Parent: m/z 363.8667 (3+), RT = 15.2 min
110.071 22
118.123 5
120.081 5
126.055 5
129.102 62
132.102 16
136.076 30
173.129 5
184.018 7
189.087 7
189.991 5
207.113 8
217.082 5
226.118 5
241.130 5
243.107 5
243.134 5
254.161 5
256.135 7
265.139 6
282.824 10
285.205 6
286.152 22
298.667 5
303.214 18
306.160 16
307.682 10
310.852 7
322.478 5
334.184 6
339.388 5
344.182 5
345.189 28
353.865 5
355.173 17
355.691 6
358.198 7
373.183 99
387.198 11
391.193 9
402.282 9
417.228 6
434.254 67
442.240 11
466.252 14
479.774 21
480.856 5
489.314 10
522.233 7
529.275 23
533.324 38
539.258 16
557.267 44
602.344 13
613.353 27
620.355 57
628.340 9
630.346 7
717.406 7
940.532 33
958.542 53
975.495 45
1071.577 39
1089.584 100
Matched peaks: 306.16 y2 +RM, 434.25 y3 +K, 533.32 y4 +V, 620.36 y5 +S, 717.41 y6 +P, 286.15 b2 +RE, 373.18 b3 +S, 557.27 b5 +PS, 940.53 b8 +VKR, 417.23 y3-NH3, 602.34 y5-H2O, 355.17 b3-H2O, 539.26 b5-H2O, 345.19 a3, 529.28 a5, 1089.58 parent
What it could be:
#1 RESPSVKRM, probability 99%
Mods: none
Molecular formula: C44H80N16O14S
Theoretical neutral mass: 1088.5761 Da
Intensity explained: 50%
Bond coverage: 7 of 8
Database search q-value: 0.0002
Neutral mass: 1088.578 Da

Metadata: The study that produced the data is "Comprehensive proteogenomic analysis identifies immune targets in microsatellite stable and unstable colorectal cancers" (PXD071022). Sample organism: Homo sapiens. No protease was added before measurement. The instrument used was Orbitrap Ascend.